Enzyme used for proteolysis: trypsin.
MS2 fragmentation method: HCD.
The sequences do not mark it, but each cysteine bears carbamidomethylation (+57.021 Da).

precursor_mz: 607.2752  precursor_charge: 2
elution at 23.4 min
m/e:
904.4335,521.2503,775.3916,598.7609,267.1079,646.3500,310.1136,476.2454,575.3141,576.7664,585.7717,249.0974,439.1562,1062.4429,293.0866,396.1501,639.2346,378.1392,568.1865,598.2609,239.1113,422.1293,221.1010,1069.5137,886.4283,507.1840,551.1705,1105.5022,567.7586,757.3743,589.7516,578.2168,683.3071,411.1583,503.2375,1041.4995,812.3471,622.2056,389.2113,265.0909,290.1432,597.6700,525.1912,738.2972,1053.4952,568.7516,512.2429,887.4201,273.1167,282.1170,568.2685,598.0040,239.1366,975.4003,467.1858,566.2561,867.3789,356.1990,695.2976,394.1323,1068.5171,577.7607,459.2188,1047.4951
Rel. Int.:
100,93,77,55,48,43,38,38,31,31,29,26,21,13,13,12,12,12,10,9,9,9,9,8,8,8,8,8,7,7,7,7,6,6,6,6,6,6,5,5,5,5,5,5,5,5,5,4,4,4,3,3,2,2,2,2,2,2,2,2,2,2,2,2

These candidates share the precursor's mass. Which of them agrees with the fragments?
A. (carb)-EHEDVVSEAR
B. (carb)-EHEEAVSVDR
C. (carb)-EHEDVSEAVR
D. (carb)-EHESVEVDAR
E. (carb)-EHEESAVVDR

B

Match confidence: 99%
Assignments: int(HE-CO) = 239.1113; int(HE-H2O) = 249.0974; int(HE) = 267.1079; y2-NH3 = 273.1167; a2 = 282.1170; y2 = 290.1432; b2 = 310.1136; int(HEE-H2O) = 378.1392; y3 = 389.2113; int(HEE) = 396.1501; a3 = 411.1583; b3 = 439.1562; y4-NH3 = 459.2188; int(HEEA) = 467.1858; y4 = 476.2454; y9-H2O²⁺ = 512.2429; y9²⁺ = 521.2503; y5 = 575.3141; precursor-NH3²⁺ = 598.7609; b5 = 639.2346; y6 = 646.3500; b6 = 738.2972; y7-H2O = 757.3743; y7 = 775.3916; y8-H2O = 886.4283; y8 = 904.4335; y9 = 1041.4995